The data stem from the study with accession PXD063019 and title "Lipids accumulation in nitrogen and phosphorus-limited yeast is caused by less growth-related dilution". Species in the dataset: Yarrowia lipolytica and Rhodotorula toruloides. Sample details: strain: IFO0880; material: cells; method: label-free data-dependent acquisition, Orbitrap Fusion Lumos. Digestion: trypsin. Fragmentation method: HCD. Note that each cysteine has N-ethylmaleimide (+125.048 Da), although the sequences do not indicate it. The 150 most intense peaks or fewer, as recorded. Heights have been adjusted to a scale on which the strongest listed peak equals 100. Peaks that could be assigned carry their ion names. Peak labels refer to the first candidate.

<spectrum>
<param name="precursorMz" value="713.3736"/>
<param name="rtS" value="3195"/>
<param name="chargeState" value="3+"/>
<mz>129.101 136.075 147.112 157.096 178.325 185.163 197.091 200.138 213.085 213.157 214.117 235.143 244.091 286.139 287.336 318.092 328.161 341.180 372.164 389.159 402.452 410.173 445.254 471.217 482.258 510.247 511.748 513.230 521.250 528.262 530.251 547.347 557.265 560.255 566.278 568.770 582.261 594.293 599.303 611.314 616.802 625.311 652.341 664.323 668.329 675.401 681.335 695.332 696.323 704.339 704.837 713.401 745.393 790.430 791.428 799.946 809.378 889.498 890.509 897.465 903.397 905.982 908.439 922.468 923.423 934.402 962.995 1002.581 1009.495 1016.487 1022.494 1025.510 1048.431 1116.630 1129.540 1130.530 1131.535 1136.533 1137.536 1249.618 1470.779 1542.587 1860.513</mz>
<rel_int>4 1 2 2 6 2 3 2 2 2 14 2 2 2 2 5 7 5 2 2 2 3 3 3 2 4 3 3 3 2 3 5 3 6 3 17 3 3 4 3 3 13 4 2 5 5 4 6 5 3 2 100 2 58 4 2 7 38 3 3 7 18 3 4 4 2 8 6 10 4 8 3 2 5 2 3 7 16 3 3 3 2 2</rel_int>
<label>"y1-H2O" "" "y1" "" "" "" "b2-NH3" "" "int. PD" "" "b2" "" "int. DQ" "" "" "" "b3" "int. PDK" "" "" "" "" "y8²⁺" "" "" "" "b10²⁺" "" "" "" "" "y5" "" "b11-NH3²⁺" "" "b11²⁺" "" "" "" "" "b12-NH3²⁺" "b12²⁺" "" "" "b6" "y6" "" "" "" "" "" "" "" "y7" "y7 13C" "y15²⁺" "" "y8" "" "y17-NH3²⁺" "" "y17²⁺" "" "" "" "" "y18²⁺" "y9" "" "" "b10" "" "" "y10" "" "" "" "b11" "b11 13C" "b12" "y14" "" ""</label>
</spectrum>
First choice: VNNPDKPDAANLVDQSSILK (99%)
Mods: none
Chemical formula: C91H152N26O33
Calculated monoisotopic mass: 2137.1015 Da
Precursor error: -1.2 ppm
Matched intensity: 51%
From protein: Peptidase S9, prolyl oligopeptidase (FGENESH: predicted gene_3.39, A0A0K3CAQ3)
Protein positions: 220-239
Protein's organism: Rhodotorula toruloides
Measured neutral mass: 2137.099 Da